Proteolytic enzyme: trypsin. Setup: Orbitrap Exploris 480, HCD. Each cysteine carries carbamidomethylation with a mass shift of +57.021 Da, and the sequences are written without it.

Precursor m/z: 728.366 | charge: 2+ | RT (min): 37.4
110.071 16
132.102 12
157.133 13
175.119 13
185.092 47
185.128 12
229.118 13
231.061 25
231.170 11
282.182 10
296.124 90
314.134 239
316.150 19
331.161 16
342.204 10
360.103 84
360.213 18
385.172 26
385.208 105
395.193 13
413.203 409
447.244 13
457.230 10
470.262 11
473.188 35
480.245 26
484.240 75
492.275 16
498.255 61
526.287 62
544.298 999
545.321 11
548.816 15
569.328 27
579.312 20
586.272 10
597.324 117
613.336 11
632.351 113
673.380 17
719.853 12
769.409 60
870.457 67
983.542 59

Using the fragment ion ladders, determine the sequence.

The precursor appears at m/z 728.366 with charge 2+; its neutral mass is 1454.717 Da.

With water plus a proton (19.018) as the starting point, the y ladder from the C-terminus reads:
y1 175.119: +156.101 = R
y ion 632.351: +457.232 = an unassigned stretch
y ion 769.409: +137.058 = H
y ion 870.457: +101.048 = T
y ion 983.542: +113.085 = L/I
From the final y ion to the whole peptide (MH+): 472.18 = an unassigned stretch

Here is the b series, read from the N-terminus and starting from a proton (1.007):
b2 231.061: +230.054 = possibly D + D
b3 360.103: +129.042 = E
b4 473.188: +113.085 = L/I
b5 586.272: +113.084 = L/I

Combined: (230.054 Da)ELLTH(457.232 Da)R. These steps give only the mass of each gap. Leu and Ile weigh the same, so both are written L.

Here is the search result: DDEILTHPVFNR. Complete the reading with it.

DD weighs 230.054, for the gap of 230.054.
PVFN weighs 457.233, for the gap of 457.232.
Whole peptide: calculated 1454.715 Da, measured 1454.717.

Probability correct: 0.99
What each peak is: imm. H = 110.071, y1 = 175.119, b2 = 231.061, b3 = 360.103, y6^2+ = 385.208, b4 = 473.188, y8^2+ = 492.275, y9^2+ = 548.816, b5 = 586.272, y10^2+ = 613.336, y5 = 632.351, prec-NH3^2+ = 719.853, y6 = 769.409, y7 = 870.457, y8 = 983.542